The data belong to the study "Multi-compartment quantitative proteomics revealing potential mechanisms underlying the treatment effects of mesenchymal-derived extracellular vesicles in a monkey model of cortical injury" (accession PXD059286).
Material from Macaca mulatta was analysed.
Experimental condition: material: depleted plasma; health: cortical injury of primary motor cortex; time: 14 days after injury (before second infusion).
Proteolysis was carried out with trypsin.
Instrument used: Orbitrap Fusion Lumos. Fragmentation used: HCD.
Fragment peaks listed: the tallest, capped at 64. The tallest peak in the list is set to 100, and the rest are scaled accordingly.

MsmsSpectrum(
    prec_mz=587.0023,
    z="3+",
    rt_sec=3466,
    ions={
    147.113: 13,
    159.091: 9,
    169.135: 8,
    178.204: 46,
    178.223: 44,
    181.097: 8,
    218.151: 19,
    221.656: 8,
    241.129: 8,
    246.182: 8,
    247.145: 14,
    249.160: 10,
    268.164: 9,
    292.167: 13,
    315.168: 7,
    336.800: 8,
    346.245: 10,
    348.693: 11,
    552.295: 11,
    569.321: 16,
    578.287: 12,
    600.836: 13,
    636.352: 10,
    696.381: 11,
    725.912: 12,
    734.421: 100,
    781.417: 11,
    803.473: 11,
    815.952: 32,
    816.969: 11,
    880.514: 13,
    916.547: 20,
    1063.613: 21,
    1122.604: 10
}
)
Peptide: KYPVAHFIDQTLKAK, 0.99
Molecular formula: C83H131N21O21
Mass error: +1.3 ppm
Backbone bonds with an ion: 10 of 14
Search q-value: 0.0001
Observed mass: 1757.985 Da
Fragment ions:
734.42  y13^2
815.95  y14^2
1063.61  y9
916.55  y8
218.15  y2
600.84  y10^2
147.11  y1
292.17  b2
725.91  y13-NH3^2
552.30  internal PVAHF
348.69  b6^2
696.38  b6
803.47  y7
346.25  y3
636.35  y11^2
268.16  internal PVA
221.66  y4-NH3^2